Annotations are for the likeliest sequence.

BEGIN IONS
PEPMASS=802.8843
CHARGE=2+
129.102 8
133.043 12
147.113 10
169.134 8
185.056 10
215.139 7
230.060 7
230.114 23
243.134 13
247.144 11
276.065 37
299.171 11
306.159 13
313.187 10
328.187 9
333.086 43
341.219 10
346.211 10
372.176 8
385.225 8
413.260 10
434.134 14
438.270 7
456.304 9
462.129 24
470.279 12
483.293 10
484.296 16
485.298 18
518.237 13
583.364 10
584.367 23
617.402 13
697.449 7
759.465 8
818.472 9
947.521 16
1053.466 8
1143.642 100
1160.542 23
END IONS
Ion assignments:
- 147.113: y1 +K
- 617.402: y5
- 818.472: y7 +NS
- 947.521: y8 +E
- 1143.642: y10 +PV
- 276.065: b2 +C(cam)D
- 333.086: b3 +G
- 462.129: b4 +E
- 129.102: y1-H2O
- 133.043: a1
- 434.134: a4
Candidate: C(cam)DGEPVENSPFLIK
Assignment confidence: 99%
PTMs: carbamidomethylation on C1
Chemical formula: C70H109N17O24S
Calculated mass: 1603.7552 Da
Error: -0.7 ppm
Share of listed intensity explained: 46%
Backbone bonds with an ion: 7 of 13
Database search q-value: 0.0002
Neutral mass: 1603.754 Da
Order not fixed by the main ion series: C1-D2, P5-V6, N8-S9, P10-I13

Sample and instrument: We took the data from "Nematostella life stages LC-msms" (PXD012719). The sample originates from Nematostella vectensis. Digestion was done with trypsin. Source instrument: Q Exactive. Peaks come from MaxQuant's processed lists, in which most multiply charged fragments are given as 1+.